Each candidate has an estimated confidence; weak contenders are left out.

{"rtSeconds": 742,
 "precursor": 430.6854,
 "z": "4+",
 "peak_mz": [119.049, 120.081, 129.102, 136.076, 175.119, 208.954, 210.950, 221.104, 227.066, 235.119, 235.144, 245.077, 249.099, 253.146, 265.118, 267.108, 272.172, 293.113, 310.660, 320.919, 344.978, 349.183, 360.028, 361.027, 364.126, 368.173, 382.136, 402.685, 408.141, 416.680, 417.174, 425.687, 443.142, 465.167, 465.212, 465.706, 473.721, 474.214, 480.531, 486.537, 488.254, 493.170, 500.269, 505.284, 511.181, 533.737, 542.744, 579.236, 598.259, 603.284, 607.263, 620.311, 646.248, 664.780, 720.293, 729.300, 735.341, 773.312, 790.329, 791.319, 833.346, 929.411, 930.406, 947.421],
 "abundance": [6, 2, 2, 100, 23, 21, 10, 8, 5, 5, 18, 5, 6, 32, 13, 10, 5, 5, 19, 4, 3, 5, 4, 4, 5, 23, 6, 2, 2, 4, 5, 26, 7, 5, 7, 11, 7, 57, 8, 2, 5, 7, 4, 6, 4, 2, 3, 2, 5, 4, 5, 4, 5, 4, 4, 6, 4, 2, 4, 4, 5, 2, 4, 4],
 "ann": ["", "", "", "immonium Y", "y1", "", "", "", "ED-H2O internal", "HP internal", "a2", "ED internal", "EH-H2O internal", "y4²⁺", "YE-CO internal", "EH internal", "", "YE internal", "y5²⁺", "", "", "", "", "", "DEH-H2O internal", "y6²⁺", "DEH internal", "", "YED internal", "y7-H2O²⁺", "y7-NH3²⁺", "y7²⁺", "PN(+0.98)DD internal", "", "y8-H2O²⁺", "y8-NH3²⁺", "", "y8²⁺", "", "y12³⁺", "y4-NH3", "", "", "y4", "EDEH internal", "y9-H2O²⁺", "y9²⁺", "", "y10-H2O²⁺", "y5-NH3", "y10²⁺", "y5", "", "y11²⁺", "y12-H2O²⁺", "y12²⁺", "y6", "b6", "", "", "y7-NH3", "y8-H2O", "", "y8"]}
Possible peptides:
1. VYEDEHPN(+0.98)DDSSRR	99%
Theoretical neutral mass: 1718.7132 Da; Precursor error: -0.4 ppm; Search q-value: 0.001; Neutral mass: 1718.712 Da

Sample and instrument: Digestion enzyme: trypsin. Which fragmentation method? HCD.